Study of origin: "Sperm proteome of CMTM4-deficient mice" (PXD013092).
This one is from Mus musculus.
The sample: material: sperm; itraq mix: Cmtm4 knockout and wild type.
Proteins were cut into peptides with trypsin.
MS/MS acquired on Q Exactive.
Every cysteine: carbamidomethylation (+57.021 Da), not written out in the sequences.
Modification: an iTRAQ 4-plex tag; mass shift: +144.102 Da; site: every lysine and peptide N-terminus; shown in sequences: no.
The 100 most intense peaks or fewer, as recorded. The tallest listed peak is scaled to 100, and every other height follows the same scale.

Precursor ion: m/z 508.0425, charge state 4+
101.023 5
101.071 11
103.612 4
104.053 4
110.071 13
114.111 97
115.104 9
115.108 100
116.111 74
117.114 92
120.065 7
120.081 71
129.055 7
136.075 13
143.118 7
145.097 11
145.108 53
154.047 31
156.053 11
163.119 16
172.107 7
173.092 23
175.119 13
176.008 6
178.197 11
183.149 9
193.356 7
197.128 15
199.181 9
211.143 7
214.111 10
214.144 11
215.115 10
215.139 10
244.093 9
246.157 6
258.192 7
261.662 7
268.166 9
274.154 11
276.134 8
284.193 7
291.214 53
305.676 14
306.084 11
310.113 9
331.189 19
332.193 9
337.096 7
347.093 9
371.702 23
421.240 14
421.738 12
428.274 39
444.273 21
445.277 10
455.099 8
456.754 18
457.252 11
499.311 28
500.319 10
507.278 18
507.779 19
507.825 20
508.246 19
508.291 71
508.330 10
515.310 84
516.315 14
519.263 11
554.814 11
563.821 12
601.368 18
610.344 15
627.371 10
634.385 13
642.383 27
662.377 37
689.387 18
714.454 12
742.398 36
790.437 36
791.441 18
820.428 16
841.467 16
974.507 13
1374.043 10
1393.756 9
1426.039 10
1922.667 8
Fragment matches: 101.071 immonium Q, 110.071 immonium H, 114.111 tag reporter, 115.104 tag reporter, 115.108 tag reporter, 116.111 tag reporter, 117.114 tag reporter, 120.081 immonium F, 145.097 int. TA-CO, 145.108 tag ion, 173.092 int. TA, 197.128 int. LT-H2O, 215.139 int. LT, 244.093 int. DQ, 276.134 int. FQ, 291.214 y1, 305.676 y4-NH3²⁺, 331.189 b1, 332.193 b1 iso1, 371.702 y5²⁺, 421.240 y6²⁺, 421.738 y6²⁺ iso1, 428.274 y2, 444.273 b2, 445.277 b2 iso1, 456.754 y7²⁺, 457.252 y7²⁺ iso1, 499.311 y3, 500.319 y3 iso1, 515.310 b3, 516.315 b3 iso1, 554.814 y9-H2O²⁺, 563.821 y9²⁺, 610.344 y4-NH3, 627.371 y4, 634.385 a4, 662.377 b4, 742.398 y5, 790.437 b5, 791.441 b5 iso1, 841.467 y6
Peptide: WIAFQILTAVDQAHK
How sure: 0.99
Chemical formula: C90[13C]6H149N23[15N]2O23 | Theoretical neutral mass: 2028.1400 Da | Mass error: +0.4 ppm | Matched intensity: 66% | Bond coverage: 13 of 14 | From protein: Phosphoinositide 3-kinase regulatory subunit 4 (Pik3r4, Q8VD65) | Organism: Mus musculus | Measured neutral mass: 2028.141 Da